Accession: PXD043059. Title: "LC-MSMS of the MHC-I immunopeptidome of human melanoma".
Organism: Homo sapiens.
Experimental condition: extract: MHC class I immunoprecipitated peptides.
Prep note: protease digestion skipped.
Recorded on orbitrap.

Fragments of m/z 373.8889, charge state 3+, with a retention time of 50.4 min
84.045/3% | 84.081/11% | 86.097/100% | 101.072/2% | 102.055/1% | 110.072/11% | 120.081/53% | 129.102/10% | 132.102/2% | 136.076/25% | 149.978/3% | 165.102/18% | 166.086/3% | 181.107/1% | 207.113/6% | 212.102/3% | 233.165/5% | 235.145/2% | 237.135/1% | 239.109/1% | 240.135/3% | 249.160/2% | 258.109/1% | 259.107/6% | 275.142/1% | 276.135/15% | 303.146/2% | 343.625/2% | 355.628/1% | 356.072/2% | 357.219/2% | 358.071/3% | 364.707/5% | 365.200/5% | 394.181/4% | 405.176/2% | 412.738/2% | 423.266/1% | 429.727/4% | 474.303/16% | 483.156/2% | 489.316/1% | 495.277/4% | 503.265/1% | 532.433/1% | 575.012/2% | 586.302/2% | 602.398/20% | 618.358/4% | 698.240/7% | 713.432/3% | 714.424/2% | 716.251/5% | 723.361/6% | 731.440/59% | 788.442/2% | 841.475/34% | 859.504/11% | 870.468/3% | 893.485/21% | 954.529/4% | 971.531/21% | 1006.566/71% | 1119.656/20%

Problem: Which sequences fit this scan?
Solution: IFQEKVRSI - near certain

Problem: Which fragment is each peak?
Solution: 132.102 = y_1+, 474.303 = y_4+, 602.398 = y_5+, 731.440 = y_6+, 859.504 = y_7+, 1006.566 = y_8+, 713.432 = y_6-H2O+, 495.277 = y_8-NH3++, 971.531 = b_8-NH3+, 233.165 = a_2+, 1119.656 = precursor+, 258.109 = internal-QE, 276.135 = internal-FQ, 405.176 = internal-FQE, 84.045 = imm. E-H2O, 84.081 = imm. K-NH3, 86.097 = imm. L/I, 101.072 = imm. Q, 102.055 = imm. E, 120.081 = imm. F

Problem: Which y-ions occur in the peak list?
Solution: y1, y4, y5, y6, y7 and y8.

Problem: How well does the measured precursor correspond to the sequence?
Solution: Theory gives m/z 373.8889; the error is then +0.1 ppm.

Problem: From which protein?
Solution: Lysosomal-trafficking regulator (LYST, Q99698), residues 2044 to 2052.